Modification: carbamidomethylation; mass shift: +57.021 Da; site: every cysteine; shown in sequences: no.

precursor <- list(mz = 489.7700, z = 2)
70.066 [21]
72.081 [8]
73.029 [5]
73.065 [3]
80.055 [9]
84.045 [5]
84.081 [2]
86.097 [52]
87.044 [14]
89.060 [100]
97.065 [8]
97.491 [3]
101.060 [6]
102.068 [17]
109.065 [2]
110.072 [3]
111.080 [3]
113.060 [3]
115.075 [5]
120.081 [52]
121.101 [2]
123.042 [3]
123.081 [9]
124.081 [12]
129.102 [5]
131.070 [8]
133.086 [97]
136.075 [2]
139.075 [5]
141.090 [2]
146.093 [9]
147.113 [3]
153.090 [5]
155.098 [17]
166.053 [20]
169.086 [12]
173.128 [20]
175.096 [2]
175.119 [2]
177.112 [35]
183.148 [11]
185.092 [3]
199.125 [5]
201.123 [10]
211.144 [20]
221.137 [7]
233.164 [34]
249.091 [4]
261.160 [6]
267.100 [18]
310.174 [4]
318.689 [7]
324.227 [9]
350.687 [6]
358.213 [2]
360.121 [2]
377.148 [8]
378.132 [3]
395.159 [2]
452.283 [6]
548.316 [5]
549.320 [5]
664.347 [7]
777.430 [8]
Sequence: LFPLIQTM[+15.9949] (low, 60%)
Neutral mass: 977.525 Da
Peak annotations:
- immonium P, 70.066
- immonium Q-NH3, 84.045
- immonium L/I, 86.097
- immonium F, 120.081
- y(1), 166.053
- a(2), 233.164
- y(2)-H2O, 249.091
- b(2), 261.160
- y(2), 267.100
- PLI internal, 324.227
- b(3), 358.213
- y(3)-H2O, 377.148
- y(3)-NH3, 378.132
- y(3), 395.159
- PLIQ internal, 452.283

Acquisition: Derived from Mus musculus. Sample details: strain: Pkd1 flox/flox; Pax8rtTA; TetOCre; material: primary kidney cell culture; extract: anti-Anks3 immunoprecipitate, 75 kDa gel band. Peptides were generated by digestion with trypsin. Note that the instrument was Q Exactive Plus.